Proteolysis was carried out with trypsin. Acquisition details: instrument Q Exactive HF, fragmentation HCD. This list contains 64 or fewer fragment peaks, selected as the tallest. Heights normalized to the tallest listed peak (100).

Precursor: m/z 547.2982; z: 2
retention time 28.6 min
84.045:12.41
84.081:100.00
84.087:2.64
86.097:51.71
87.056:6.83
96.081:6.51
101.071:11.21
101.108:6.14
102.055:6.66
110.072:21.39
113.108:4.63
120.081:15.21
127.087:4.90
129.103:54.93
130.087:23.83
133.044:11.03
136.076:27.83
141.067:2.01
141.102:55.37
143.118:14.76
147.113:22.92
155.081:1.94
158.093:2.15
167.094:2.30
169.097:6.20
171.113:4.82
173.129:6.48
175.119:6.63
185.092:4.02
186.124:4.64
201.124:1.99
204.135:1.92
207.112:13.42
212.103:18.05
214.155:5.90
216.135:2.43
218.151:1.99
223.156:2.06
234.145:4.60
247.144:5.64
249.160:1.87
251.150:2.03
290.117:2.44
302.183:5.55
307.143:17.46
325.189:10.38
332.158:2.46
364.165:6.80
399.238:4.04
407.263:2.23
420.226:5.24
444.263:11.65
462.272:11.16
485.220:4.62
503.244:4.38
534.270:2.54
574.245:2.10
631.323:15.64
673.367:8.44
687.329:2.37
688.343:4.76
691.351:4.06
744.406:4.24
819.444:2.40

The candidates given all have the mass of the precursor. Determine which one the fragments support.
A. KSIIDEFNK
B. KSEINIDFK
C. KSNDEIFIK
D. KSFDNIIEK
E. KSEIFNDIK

KSNDEIFIK, listed as C. b and y ions with a match: 2 for A, 2 for B, 5 for C, 2 for D and 2 for E.

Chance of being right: 95%
Peaks accounted for: 84.045 Imm-E-H2O, 84.081 Imm-K-NH3, 86.097 Imm-L/I, 87.056 Imm-N, 101.108 a1, 102.055 Imm-E, 120.081 Imm-F, 129.103 y1-H2O, 130.087 y1-NH3, 147.113 y1, 216.135 b2, 302.183 a3, 407.263 y3, 574.245 b5, 687.329 b6